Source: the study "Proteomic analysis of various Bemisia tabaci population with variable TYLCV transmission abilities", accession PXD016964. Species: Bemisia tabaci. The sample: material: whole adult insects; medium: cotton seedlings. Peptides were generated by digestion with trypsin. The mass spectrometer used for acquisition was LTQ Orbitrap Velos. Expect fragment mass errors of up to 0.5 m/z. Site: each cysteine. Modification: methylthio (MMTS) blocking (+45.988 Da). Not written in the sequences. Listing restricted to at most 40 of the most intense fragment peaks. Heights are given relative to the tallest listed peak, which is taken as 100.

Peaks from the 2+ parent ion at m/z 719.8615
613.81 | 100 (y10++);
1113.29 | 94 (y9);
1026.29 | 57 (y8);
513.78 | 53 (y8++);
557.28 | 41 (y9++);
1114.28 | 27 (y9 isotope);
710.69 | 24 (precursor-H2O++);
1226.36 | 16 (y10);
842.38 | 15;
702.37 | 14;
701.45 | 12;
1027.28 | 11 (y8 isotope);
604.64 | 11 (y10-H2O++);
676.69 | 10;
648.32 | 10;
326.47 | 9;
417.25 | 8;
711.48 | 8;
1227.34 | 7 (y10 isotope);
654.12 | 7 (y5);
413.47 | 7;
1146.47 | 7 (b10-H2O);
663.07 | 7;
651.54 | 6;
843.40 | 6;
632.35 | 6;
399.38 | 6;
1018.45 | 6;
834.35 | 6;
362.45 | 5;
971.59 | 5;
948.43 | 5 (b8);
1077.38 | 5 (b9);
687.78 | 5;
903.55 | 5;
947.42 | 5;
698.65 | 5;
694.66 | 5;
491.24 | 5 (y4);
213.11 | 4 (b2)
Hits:
  IVISPQM[Oxidation]YESQK (probable)
Modified residues: oxidation on M7
Formula: C63H103N15O21S
Theoretical neutral mass: 1437.7174 Da
Mass error: -6.2 ppm
Explained intensity: 74%
Cleavages seen: 6 of 11
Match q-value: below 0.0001
Observed mass: 1437.708 Da
Order not shown by the fragments: I1-V2, P5-M7, S10-K12